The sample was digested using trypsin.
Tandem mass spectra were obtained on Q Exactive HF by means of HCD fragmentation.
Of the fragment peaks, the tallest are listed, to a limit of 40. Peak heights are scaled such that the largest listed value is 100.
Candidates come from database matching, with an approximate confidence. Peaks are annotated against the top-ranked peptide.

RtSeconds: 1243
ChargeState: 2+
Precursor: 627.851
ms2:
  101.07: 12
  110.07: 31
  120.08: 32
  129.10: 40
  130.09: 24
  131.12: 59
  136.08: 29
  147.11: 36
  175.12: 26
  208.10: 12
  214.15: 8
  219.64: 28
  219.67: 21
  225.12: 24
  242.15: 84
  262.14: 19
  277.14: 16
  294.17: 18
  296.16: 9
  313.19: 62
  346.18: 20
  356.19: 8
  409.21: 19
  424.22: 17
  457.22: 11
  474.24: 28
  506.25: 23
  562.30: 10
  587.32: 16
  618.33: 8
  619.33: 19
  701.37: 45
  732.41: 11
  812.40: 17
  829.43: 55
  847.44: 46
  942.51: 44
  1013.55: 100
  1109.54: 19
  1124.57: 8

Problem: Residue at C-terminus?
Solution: Arginine (R).

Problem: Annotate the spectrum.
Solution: 101.07 is immonium Q | 175.12 is y1 | 214.15 is a2 | 225.12 is b2-NH3 | 242.15 is b2 | 294.17 is y5++ | 296.16 is b3-NH3 | 313.19 is b3 | 346.18 is y3 | 356.19 is int LQN | 457.22 is y4-NH3 | 474.24 is y4 | 587.32 is y5 | 619.33 is prec-NH3++ | 701.37 is y6 | 812.40 is y7-NH3 | 829.43 is y7 | 942.51 is y8 | 1013.55 is y9 | 1124.57 is y10-NH3

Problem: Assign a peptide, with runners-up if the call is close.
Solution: LQALQNIQGNR (prob. 99%)

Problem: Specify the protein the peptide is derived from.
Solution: ethanolamine kinase (PF3D7_1124600, Q8IIB7), residues 221 to 231.

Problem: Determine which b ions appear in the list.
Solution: b2 and b3.